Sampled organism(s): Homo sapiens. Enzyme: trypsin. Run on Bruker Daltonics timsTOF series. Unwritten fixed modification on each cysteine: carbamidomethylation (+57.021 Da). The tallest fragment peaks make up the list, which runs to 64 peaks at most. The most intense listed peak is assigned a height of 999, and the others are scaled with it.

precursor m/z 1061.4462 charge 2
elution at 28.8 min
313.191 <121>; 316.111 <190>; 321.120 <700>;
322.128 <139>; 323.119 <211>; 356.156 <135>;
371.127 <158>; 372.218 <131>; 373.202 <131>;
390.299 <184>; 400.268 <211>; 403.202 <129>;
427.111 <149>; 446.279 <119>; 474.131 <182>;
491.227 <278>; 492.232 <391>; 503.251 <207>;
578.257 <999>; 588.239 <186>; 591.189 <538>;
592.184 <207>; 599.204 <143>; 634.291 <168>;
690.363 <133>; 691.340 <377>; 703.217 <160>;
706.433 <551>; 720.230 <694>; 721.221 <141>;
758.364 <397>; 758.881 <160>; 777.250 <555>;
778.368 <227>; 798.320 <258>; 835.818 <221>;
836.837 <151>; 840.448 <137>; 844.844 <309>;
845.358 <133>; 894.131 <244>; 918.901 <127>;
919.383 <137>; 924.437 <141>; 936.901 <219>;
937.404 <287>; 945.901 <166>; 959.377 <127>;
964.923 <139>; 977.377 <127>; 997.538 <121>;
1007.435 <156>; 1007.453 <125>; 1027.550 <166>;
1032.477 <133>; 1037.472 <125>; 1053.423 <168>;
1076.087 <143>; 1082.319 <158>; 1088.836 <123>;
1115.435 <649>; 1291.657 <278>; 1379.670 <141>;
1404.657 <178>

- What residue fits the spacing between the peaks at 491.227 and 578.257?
  The separation is 87.030, consistent with serine (S) at residue mass 87.032.

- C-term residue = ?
  Residue: cysteine (C).

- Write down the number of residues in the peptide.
  A total of 19 residues.

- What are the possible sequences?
  DCWEEGPQLDNSISGLAAC
Est. probability: 99%
Could also be: none

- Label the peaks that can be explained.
  321.120,y3
491.227,y5
578.257,y6
691.340,y7
778.368,y8
1007.453,y10
591.189,b4
720.230,b5
777.250,b6
1115.435,b9
316.111,int(EEG)

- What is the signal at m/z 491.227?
  At m/z 491.227 the ion is y5, which denotes the last 5 residues (GLAAC), charge 1+.

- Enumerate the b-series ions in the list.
  b4, b5, b6 and b9.

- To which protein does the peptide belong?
  Kelch-like protein 22 (KLHL22, Q53GT1), residues 571 to 589.

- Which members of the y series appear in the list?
  y3, y5, y6, y7, y8 and y10.